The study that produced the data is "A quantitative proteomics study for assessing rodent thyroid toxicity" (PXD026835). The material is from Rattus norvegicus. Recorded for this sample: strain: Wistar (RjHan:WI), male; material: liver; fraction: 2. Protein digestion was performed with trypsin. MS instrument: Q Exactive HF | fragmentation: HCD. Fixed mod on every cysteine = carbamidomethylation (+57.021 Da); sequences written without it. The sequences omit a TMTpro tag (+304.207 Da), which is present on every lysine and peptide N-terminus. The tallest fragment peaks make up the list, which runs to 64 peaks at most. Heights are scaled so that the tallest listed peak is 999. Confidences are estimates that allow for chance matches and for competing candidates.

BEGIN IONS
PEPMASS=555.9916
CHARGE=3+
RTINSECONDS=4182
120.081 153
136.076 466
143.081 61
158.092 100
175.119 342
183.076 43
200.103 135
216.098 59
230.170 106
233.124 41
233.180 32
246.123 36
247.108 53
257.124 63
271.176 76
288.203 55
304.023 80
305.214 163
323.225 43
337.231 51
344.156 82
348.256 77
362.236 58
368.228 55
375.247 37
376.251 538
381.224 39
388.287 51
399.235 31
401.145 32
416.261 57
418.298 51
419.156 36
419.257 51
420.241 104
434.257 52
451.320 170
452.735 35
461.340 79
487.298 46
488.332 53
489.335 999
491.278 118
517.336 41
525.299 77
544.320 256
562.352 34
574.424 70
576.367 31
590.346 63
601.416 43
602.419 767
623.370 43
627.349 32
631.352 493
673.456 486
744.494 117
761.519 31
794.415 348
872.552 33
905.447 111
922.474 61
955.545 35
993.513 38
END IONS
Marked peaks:
- y(1) +R, 175.119
- y(2) +I, 288.203
- y(3) +Q, 416.261
- y(4) +A, 487.298
- y(5) +G, 544.320
- y(6) +S, 631.352
- y(7) +Y, 794.415
- y(8) +Q, 922.474
- y(9) +A, 993.513
- b(1) +A, 376.251
- b(2) +L, 489.335
- b(3) +I, 602.419
- b(4) +A, 673.456
- b(5) +A, 744.494
- b(6) +Q, 872.552
- y(1)-NH3, 158.092
- y(2)-NH3, 271.176
- y(3)-NH3, 399.235
- y(8)-NH3, 905.447
- y(8)-H2O^2, 452.735
- a(1), 348.256
- a(2), 461.340
- a(3), 574.424
- internal AA, 143.081
- internal AQ, 200.103
- internal SGA, 216.098
- internal GAQ, 257.124
- internal SGAQ, 344.156
- imm Y, 136.076
- tag ion, 305.214
Shortlist:
#1 ALIAAQYSGAQIR [confident, 99%]
Monoisotopic mass: 1664.9534 Da; Error: -0.3 ppm; Matched intensity: 76%; Bond coverage: 12 of 12; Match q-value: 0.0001; Residues the ladder does not order: none